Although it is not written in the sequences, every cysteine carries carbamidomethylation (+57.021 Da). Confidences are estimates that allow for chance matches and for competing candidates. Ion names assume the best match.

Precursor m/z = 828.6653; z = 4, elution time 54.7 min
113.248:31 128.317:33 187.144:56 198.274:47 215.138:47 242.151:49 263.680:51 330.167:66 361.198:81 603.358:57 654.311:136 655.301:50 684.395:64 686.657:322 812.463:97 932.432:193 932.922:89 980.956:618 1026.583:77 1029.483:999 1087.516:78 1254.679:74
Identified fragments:
- 187.144: int(IT-CO)
- 215.138: int(IT)
- 242.151: b2
- 330.167: int(TLD)
- 361.198: y2
- 654.311: y17 3+
- 686.657: y18 3+
- 812.463: b7
- 932.432: y16 2+
- 980.956: y17 2+
- 1026.583: b9
- 1029.483: y18 2+
- 1254.679: b11
Sequences that fit:
* IQKELAEITLDPPPNCSAGPKGDNIYEWR | 0.90
Mods: only the fixed ones
Chemical formula: C146H227N39O47S
Theoretical neutral mass: 3310.6292 Da
Bonds covered: 7 of 28
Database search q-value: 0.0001
Observed mass: 3310.632 Da

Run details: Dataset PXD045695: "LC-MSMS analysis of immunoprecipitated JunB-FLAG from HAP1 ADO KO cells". The specimen is from Homo sapiens. The study asks whether N-terminal cysteine proteins are acetylated by NatA or oxidised by the oxygen-sensing enzyme ADO. Here, FLAG-tagged JunB was immunoprecipitated from ADO knockout HAP1 cells treated with control siRNA or siRNA against NAA10 or NAA20, with two biological replicates each. The JunB N-terminal acetylation status was then determined by LC-MS/MS. Sample details: strain: HAP1; material: cells; genotype: ADO knockout, transfected with JUNB-FLAG plasmid; health: chronic myelogenous leukemia derived cell line; treatment: non-targeting control siRNA; dose: 25 nM siRNA; medium: IMDM; extract: JUNB-FLAG immunoprecipitation (Flag-Trap), Arg-C digest. Spectra were recorded on Orbitrap Eclipse using HCD fragmentation.